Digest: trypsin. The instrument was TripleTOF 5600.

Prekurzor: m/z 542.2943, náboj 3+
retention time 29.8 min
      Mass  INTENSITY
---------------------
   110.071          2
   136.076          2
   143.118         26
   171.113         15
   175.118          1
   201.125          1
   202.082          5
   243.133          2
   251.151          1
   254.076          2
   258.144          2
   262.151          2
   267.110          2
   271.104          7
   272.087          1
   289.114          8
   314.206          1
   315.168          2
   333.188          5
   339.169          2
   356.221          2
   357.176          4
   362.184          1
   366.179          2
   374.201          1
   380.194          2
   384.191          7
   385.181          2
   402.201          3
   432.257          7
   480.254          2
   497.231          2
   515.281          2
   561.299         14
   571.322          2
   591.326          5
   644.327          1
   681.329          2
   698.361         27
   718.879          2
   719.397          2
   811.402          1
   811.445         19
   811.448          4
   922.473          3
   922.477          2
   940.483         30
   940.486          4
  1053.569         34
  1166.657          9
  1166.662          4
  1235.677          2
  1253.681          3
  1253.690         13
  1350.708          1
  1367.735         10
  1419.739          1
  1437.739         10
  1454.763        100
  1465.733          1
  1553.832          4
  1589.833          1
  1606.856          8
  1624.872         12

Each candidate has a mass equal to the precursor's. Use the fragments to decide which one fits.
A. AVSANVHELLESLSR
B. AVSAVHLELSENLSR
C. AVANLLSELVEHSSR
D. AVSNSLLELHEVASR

(D)

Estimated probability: 99%
Assignments: 1454.763 [y13], 1053.569 [y9], 698.361 [y6], 143.118 [a2], 811.445 [y7], 171.113 [b2], 561.299 [y5], 1624.872 [precursor], 1367.735 [y12], 1437.739 [y13-NH3], 1166.657 [y10], 289.114 [int(SNS)], 432.257 [y4], 271.104 [int(SNS-H2O)], 202.082 [int(SN)], 333.188 [y3], 1553.832 [y14], 940.486 [y8], 922.473 [y8-H2O], 1253.681 [y11], 402.201 [int(SNSL)], 258.144 [b3], 110.071 [imm H], 380.194 [int(ELH)], 243.133 [int(LE)], 366.179 [int(HEV)], 718.879 [y13-H2O++], 262.151 [y2], 356.221 [int(LLE)], 315.168 [int(NSL)], 1235.677 [y11-H2O], 267.110 [int(HE)], 681.329 [y6-NH3], 201.125 [int(SL)], 1350.708 [y12-NH3], 251.151 [int(LH)], 175.118 [y1], 314.206 [int(SLL)], 362.184 [int(ELH-H2O)]